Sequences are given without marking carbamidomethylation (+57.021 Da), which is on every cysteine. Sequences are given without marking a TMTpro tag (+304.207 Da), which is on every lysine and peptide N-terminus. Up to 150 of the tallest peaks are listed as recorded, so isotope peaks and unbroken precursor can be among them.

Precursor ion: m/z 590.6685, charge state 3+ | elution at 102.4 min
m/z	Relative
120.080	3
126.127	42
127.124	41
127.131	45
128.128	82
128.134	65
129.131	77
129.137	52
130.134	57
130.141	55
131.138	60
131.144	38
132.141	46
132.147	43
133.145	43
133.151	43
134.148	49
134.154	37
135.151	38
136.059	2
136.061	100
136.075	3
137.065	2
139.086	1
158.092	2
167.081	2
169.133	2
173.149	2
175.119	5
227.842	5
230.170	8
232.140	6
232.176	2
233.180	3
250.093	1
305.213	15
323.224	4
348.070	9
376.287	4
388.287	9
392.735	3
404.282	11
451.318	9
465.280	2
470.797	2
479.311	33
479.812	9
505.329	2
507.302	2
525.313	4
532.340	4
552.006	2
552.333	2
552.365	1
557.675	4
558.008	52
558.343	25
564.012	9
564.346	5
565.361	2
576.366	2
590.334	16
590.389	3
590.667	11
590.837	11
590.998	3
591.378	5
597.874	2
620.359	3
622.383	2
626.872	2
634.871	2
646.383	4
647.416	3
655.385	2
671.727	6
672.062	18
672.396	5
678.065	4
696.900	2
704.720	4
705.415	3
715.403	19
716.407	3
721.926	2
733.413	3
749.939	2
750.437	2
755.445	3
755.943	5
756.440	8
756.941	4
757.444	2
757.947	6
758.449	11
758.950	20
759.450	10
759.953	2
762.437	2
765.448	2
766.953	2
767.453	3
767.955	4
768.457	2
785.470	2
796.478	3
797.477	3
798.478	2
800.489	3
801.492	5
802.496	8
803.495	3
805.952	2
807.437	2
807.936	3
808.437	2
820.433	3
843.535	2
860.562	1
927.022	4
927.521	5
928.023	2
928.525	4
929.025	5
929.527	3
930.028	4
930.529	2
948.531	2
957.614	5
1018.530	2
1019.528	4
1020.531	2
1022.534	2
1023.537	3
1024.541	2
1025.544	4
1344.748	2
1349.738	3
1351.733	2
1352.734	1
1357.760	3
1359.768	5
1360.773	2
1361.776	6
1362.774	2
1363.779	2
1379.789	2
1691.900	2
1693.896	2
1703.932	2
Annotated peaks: 126.127 tag reporter, 127.124 tag reporter, 127.131 tag reporter, 128.128 tag reporter, 128.134 tag reporter, 129.131 tag reporter, 129.137 tag reporter, 130.134 tag reporter, 130.141 tag reporter, 131.138 tag reporter, 131.144 tag reporter, 132.141 tag reporter, 132.147 tag reporter, 133.145 tag reporter, 133.151 tag reporter, 134.148 tag reporter, 134.154 tag reporter, 135.151 tag reporter, 305.213 tag ion, 376.287 a1, 404.282 b1, 451.318 y1, 470.797 y6-NH3 2+, 479.311 y6 2+, 479.812 y6 2+ 13C, 507.302 PPVGR internal, 532.340 b2, 558.008 precursor-H3PO4 3+, 558.343 precursor-H3PO4 3+ 13C, 590.667 precursor 3+, 590.998 precursor 3+ 13C, 634.871 y9-H3PO4 2+, 646.383 b3, 647.416 y3-NH3, 715.403 b4-H3PO4, 716.407 b4-H3PO4 13C, 843.535 y5-NH3, 860.562 y5, 957.614 y6
Possible identities:
1) VQNS(+79.97)PPVGRK (confidence 99%)
Elemental formula: C62[13C]14H131N18[15N]4O23P | Monoisotopic mass: 1768.9846 Da | Precursor error: -0.5 ppm | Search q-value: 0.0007 | From protein: Transforming acidic coiled-coil-containing protein 2 (TACC2, O95359) | Observed mass: 1768.984 Da | Order not shown by the fragments: P6-R9

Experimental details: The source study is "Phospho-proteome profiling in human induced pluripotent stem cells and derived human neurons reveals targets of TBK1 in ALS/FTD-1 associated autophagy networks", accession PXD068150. Species: Homo sapiens. The sample: method: TMTpro 18-plex, Orbitrap HCD MS2. Cleaved with trypsin. Ions fragmented via HCD.